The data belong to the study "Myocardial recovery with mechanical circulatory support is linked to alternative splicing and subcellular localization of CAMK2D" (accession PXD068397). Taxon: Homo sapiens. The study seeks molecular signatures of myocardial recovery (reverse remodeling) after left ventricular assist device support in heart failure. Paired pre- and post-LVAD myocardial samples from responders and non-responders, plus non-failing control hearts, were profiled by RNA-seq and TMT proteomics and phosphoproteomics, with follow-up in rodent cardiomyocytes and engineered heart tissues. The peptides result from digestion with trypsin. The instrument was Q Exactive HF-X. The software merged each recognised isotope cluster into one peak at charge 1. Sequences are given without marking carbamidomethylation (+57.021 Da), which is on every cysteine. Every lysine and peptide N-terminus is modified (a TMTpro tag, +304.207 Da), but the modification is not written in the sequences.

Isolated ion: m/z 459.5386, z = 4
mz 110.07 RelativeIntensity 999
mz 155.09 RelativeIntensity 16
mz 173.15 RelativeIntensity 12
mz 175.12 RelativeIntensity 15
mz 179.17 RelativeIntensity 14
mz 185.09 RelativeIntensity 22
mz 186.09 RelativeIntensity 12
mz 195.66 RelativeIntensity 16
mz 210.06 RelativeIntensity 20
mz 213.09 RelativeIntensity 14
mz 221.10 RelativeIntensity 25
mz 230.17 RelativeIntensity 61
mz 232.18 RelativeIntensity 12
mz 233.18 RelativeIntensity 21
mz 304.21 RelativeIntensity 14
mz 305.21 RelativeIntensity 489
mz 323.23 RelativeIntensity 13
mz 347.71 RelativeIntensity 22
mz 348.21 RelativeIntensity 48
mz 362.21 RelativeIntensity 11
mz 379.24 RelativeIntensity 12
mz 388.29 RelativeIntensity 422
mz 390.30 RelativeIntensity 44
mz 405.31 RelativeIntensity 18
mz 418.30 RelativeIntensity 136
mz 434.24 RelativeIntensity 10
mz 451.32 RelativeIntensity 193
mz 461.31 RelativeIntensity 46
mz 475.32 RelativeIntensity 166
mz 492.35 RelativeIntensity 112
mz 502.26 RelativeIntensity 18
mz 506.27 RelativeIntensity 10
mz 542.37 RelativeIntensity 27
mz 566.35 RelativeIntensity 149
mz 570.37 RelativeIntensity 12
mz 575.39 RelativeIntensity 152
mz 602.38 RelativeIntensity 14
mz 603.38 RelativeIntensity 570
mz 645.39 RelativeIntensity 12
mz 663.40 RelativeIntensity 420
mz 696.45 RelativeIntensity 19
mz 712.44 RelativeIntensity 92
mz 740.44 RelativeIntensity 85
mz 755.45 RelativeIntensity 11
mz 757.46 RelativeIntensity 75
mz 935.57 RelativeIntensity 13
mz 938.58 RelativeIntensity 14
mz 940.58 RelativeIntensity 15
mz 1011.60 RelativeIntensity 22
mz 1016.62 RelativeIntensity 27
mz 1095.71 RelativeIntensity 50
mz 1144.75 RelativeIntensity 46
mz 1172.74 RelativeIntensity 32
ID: IGQHKPDK (prob. 99%)
PTMs: only the fixed ones | Formula: C64[13C]21H142N16[15N]6O21 | Matched intensity: 76% | Bonds covered: 7 of 7 | Precursor neutral mass: 1834.125 Da
Peaks accounted for:
mz 110.07 RelativeIntensity 999 assignment imm H
mz 155.09 RelativeIntensity 16 assignment ?
mz 173.15 RelativeIntensity 12 assignment ?
mz 175.12 RelativeIntensity 15 assignment ?
mz 179.17 RelativeIntensity 14 assignment ?
mz 185.09 RelativeIntensity 22 assignment int. PD-CO
mz 186.09 RelativeIntensity 12 assignment int. GQ
mz 195.66 RelativeIntensity 16 assignment ?
mz 210.06 RelativeIntensity 20 assignment ?
mz 213.09 RelativeIntensity 14 assignment int. PD
mz 221.10 RelativeIntensity 25 assignment ?
mz 230.17 RelativeIntensity 61 assignment ?
mz 232.18 RelativeIntensity 12 assignment ?
mz 233.18 RelativeIntensity 21 assignment ?
mz 304.21 RelativeIntensity 14 assignment ?
mz 305.21 RelativeIntensity 489 assignment tag ion
mz 323.23 RelativeIntensity 13 assignment ?
mz 347.71 RelativeIntensity 22 assignment ?
mz 348.21 RelativeIntensity 48 assignment ?
mz 362.21 RelativeIntensity 11 assignment b4-NH3 2+
mz 379.24 RelativeIntensity 12 assignment ?
mz 388.29 RelativeIntensity 422 assignment ?
mz 390.30 RelativeIntensity 44 assignment a1
mz 405.31 RelativeIntensity 18 assignment ?
mz 418.30 RelativeIntensity 136 assignment b1
mz 434.24 RelativeIntensity 10 assignment ?
mz 451.32 RelativeIntensity 193 assignment y1
mz 461.31 RelativeIntensity 46 assignment ?
mz 475.32 RelativeIntensity 166 assignment b2
mz 492.35 RelativeIntensity 112 assignment ?
mz 502.26 RelativeIntensity 18 assignment ?
mz 506.27 RelativeIntensity 10 assignment ?
mz 542.37 RelativeIntensity 27 assignment int. HK-CO
mz 566.35 RelativeIntensity 149 assignment y2
mz 570.37 RelativeIntensity 12 assignment int. HK
mz 575.39 RelativeIntensity 152 assignment a3
mz 602.38 RelativeIntensity 14 assignment ?
mz 603.38 RelativeIntensity 570 assignment b3
mz 645.39 RelativeIntensity 12 assignment y3-H2O
mz 663.40 RelativeIntensity 420 assignment y3
mz 696.45 RelativeIntensity 19 assignment ?
mz 712.44 RelativeIntensity 92 assignment a4
mz 740.44 RelativeIntensity 85 assignment b4
mz 755.45 RelativeIntensity 11 assignment int. GQHK
mz 757.46 RelativeIntensity 75 assignment ?
mz 935.57 RelativeIntensity 13 assignment ?
mz 938.58 RelativeIntensity 14 assignment ?
mz 940.58 RelativeIntensity 15 assignment ?
mz 1011.60 RelativeIntensity 22 assignment ?
mz 1016.62 RelativeIntensity 27 assignment ?
mz 1095.71 RelativeIntensity 50 assignment y4
mz 1144.75 RelativeIntensity 46 assignment a5
mz 1172.74 RelativeIntensity 32 assignment b5